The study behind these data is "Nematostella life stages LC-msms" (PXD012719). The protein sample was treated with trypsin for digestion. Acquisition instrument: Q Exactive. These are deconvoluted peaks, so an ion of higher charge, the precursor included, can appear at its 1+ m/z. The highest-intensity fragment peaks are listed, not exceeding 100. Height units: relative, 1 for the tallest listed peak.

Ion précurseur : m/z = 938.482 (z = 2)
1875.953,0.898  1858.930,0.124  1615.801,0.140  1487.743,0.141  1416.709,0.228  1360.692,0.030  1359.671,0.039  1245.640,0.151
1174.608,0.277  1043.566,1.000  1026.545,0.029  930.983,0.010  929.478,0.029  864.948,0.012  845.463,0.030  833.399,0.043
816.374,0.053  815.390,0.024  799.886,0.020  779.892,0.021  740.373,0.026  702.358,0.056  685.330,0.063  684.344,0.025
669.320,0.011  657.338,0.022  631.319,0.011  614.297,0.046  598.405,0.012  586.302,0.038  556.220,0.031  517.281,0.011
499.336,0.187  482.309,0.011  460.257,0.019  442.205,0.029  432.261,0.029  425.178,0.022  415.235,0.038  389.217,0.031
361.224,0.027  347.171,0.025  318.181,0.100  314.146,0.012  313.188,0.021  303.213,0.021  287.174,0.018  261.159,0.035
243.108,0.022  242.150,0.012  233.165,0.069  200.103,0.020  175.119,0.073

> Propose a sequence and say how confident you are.
FLGAAGNAMPTSC[Carbamidomethyl]VPVKR
Assignment confidence: very high, 99%

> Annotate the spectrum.
y1 175.12, int(GAA) 200.10, a2 233.17, int(LGA) 242.15, int(AGN) 243.11, b2 261.16, y2 303.21, int(LGAA) 313.19, int(AAGN) 314.15, b3 318.18, a4 361.22, b4 389.22, a5 432.26, b5 460.26, y4-NH3 482.31, y4 499.34, b6 517.28, y5 598.41, b7-NH3 614.30, b7 631.32, b8-H2O 684.34, b8-NH3 685.33, b8 702.36, y15(2+) 779.89, y16-NH3(2+) 799.89, b9-H2O 815.39, b9-NH3 816.37, b9 833.40, y7 845.46, y17(2+) 864.95, prec-H2O(2+) 929.48, y9-NH3 1026.55, y9 1043.57, y10 1174.61, y11 1245.64, y12 1359.67, y13 1416.71, y14 1487.74, y16 1615.80, prec 1875.95